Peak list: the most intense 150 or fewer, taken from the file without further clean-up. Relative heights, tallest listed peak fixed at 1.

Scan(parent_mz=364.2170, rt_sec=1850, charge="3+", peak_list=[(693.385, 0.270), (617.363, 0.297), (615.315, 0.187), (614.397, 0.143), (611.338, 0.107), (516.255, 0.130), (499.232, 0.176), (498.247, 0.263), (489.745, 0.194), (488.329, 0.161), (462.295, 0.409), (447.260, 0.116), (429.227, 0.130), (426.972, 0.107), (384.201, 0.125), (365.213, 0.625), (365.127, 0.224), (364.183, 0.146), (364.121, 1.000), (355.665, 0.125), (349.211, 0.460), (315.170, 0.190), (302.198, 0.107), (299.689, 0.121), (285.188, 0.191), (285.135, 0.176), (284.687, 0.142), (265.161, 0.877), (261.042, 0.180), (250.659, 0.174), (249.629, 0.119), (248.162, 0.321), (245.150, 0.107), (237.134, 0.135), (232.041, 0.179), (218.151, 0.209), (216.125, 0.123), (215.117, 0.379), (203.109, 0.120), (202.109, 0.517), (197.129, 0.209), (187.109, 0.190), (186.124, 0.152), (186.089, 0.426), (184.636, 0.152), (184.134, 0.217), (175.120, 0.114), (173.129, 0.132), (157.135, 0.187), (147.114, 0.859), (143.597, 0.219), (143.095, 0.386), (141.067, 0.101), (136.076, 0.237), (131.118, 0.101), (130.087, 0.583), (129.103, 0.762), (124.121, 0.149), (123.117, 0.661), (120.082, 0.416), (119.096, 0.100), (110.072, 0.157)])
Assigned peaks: {"147.114": "y1", "248.162": "y2", "349.211": "y3", "462.295": "y4", "429.227": "b3", "215.117": "b3++", "516.255": "b4", "129.103": "y1-H2O", "130.087": "y1-NH3", "498.247": "b4-H2O", "499.232": "b4-NH3", "249.629": "b4-H2O++", "611.338": "b5-H2O", "315.170": "int(NSL)"}
Suggested sequence: KWNSLLTTK
Confidence in the match: 0.99
Modifications: none
Chemical formula: C50H83N13O14
Theoretical neutral mass: 1089.6182 Da
Precursor mass error: +10.0 ppm
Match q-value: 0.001
Source protein: Cysteine proteinase 1, mitochondrial (LAP3, Q01532)
Precursor neutral mass: 1089.629 Da
Stretches of unproven order: K1-N3

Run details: The sample analysed here came from Saccharomyces cerevisiae. The sample: material: mitochondria; genotype: fmp40 deletion; method: Orbitrap Exploris 480, DDA positive mode. Protein cleavage by trypsin. The peptide ions were fragmented by HCD.